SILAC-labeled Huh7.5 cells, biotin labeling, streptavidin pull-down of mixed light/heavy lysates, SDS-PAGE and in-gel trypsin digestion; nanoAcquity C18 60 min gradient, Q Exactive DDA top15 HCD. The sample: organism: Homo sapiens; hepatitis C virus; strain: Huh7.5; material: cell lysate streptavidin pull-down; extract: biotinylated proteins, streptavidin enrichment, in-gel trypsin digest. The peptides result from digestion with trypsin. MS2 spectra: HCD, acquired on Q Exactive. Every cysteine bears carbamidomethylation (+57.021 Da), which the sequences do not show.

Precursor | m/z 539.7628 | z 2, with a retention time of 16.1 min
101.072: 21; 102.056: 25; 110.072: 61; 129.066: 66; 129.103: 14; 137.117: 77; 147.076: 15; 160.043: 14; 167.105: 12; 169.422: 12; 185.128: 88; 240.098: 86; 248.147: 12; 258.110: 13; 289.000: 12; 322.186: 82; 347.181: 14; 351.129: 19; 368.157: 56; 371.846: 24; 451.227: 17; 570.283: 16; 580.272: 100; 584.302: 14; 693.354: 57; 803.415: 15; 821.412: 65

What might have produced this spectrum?
EQQIEEHR[Label:13C(6)15N(4)]
Estimated confidence: 99%

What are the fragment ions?
101.072: Imm-Q
102.056: a1+
110.072: Imm-H
185.128: y1+
240.098: b2-H2O+
258.110: b2+
322.186: y2+
347.181: y5++
368.157: b3-H2O+
451.227: y3+
580.272: y4+
693.354: y5+
821.412: y6+

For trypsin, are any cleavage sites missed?
No.

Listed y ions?
y1, y2, y3, y4, y5 and y6.